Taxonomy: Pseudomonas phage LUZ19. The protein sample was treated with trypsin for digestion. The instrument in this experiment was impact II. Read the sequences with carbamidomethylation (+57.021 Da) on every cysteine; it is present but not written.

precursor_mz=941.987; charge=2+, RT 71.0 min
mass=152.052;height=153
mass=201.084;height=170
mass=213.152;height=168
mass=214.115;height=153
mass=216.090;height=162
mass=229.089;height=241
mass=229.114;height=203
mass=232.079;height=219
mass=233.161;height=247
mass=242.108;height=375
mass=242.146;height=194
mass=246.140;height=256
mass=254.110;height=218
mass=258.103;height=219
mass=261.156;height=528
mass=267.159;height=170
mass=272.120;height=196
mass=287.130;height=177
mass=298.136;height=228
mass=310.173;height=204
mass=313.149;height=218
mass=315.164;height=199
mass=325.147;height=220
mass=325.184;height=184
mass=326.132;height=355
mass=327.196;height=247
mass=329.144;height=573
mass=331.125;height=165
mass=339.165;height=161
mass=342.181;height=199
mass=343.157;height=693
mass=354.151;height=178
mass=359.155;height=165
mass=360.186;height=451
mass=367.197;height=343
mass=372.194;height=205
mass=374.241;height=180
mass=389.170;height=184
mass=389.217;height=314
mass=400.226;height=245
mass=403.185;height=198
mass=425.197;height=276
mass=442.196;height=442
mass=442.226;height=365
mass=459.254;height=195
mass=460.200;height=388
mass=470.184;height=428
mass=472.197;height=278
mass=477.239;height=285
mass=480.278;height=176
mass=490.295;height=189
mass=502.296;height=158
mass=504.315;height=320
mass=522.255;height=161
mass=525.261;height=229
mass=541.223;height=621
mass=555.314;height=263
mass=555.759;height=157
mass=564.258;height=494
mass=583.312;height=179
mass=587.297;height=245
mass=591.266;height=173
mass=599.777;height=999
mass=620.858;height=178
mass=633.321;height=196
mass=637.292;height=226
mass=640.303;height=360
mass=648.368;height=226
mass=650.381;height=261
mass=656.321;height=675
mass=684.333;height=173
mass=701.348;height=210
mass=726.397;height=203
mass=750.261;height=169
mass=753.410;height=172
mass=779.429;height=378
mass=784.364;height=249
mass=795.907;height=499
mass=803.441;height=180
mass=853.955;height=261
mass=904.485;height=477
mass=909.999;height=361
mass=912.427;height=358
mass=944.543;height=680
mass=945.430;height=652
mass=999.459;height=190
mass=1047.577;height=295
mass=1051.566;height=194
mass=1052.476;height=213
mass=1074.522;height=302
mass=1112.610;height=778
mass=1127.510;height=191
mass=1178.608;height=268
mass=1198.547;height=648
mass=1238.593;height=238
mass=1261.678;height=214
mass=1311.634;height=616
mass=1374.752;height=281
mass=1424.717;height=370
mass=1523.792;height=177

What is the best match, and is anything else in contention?
GVVEHDFQSAGALLVNNL
Confidence: confident

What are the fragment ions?
599.777  b12²⁺
343.157  y3-NH3
656.321  b13²⁺
1198.547  b12
1311.634  b13
564.258  b11²⁺
360.186  y3
1424.717  b14
442.226  y4-NH3
912.427  b8
367.197  b4-H2O
555.314  y5-NH3
246.140  y2
784.364  b7
637.292  b6
1052.476  b10-H2O
229.114  y2-NH3
459.254  y4
1127.510  b11
999.459  b9
1523.792  b15
591.266  b12-NH3²⁺

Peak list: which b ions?
b6, b7, b8, b9, b11, b12, b13, b14 and b15.

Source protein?
Head-tail connector protein (gp30, A9J7B4), residues 42 to 59.

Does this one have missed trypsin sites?
No missed sites.

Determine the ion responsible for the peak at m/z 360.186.
That's y3 at m/z 360.186, in other words the last 3 residues (NNL), charge 1+.